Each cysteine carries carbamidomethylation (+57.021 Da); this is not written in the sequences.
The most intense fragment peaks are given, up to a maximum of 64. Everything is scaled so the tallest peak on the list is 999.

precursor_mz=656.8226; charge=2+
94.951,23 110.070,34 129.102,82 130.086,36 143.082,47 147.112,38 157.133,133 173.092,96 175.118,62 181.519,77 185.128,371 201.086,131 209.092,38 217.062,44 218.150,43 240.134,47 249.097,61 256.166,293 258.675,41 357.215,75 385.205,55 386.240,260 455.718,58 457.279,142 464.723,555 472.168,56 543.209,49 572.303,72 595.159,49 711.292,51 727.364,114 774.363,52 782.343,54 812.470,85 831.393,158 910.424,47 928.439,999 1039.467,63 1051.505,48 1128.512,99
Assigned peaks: [(129.102, "y1-H2O"), (130.086, "y1-NH3"), (143.082, "AA internal"), (147.112, "y1"), (157.133, "a2"), (173.092, "AE-CO internal"), (185.128, "b2"), (201.086, "AE internal"), (218.150, "y2"), (240.134, "APA internal"), (256.166, "b3"), (357.215, "a4"), (385.205, "b4"), (386.240, "y4"), (455.718, "y10-H2O++"), (457.279, "y5"), (464.723, "y10++"), (472.168, "PGSDD internal"), (543.209, "PGSDDA internal"), (572.303, "y6"), (774.363, "y8"), (831.393, "y9"), (910.424, "y10-H2O"), (928.439, "y10"), (1039.467, "y11-H2O"), (1128.512, "y12")]
Plausible peptides:
1. LAAEPGSDDAPAAK 99%
Mods: none | Formula: C55H89N15O22 | Intensity explained: 84% | Bonds covered: 10 of 13 | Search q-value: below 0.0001 | Protein: DNA-directed RNA polymerase subunit (POLR1A, S8F472) | Species: Toxoplasma gondii | Neutral mass: 1311.631 Da

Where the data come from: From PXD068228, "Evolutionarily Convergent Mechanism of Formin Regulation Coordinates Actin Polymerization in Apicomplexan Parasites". The sample was taken from Toxoplasma gondii ME49. Sample conditions: strain: ME49; extract: in-gel tryptic digest. Cleaved with trypsin. The spectra were recorded on Orbitrap Eclipse.